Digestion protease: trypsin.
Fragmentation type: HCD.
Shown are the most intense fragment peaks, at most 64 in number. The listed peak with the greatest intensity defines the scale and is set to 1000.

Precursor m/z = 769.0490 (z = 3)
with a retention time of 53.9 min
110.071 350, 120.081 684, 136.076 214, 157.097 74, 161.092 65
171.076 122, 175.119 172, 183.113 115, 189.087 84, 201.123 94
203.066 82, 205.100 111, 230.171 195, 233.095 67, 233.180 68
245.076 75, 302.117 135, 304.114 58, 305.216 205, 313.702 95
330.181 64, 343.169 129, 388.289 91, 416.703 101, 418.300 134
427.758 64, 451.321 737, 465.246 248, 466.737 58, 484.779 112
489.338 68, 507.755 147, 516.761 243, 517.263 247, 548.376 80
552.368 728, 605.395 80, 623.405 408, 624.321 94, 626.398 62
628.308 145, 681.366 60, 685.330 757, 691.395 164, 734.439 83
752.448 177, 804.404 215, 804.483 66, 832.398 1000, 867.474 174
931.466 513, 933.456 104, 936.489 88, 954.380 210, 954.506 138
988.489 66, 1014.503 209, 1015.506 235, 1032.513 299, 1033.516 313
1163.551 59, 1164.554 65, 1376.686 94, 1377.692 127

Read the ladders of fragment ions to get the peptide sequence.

A neutral mass of 2304.125 Da follows from the precursor at m/z 769.0490 with charge 3+.

Stepping through the y ions from the C-terminus, beginning from water plus a proton (19.018):
y1 451.321: +432.303 = K(+304.21)
y2 552.368: +101.047 = T
y3 623.405: +71.037 = A
y4 752.448: +129.043 = E
y5 867.474: +115.026 = D
y6 954.506: +87.032 = S
What remains between the final y ion and the whole peptide (MH+)? 1350.63 = unidentified residues

In the b series, reading runs from the N-terminus and begins at a proton (1.007):
b1 465.246: +464.239 = C(+57.02) with the terminal +304.21
b2 628.308: +163.062 = Y
b3 685.330: +57.022 = G
b4 832.398: +147.068 = F
b5 931.466: +99.068 = V
b6 1032.513: +101.047 = T
b7 1163.551: +131.038 = M

b 1163.551 plus y 954.506 differs from the neutral mass plus two protons by 188.08 = maybe S + T; order not shown

From these steps alone: (+304.21)-C(+57.02)YGFVTM[gap 188.08]SDEATK(+304.21).

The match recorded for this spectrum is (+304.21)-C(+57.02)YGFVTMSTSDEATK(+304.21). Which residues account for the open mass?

The gap of 188.08 is ST, calculated 188.080.
Whole peptide: calculated 2304.126 Da, measured 2304.125.

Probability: 99%
Peaks accounted for: Imm-F (120.08) | Imm-Y (136.08) | ST-CO internal (161.09) | ST-H2O internal (171.08) | VT-H2O internal (183.11) | ST internal (189.09) | VT internal (201.12) | SD internal (203.07) | TM-CO internal (205.10) | TM internal (233.10) | DE internal (245.08) | TSD internal (304.11) | whole tag (305.22) | y1 (451.32) | b1 (465.25) | y2 (552.37) | y3-H2O (605.40) | y3 (623.41) | b2 (628.31) | b3 (685.33) | y4-H2O (734.44) | y4 (752.45) | a4 (804.40) | b4 (832.40) | y5 (867.47) | b5 (931.47) | y6-H2O (936.49) | y6 (954.51) | b6-H2O (1014.50) | b6-H2O iso1 (1015.51) | b6 (1032.51) | b6 iso1 (1033.52) | b7 (1163.55) | b7 iso1 (1164.55)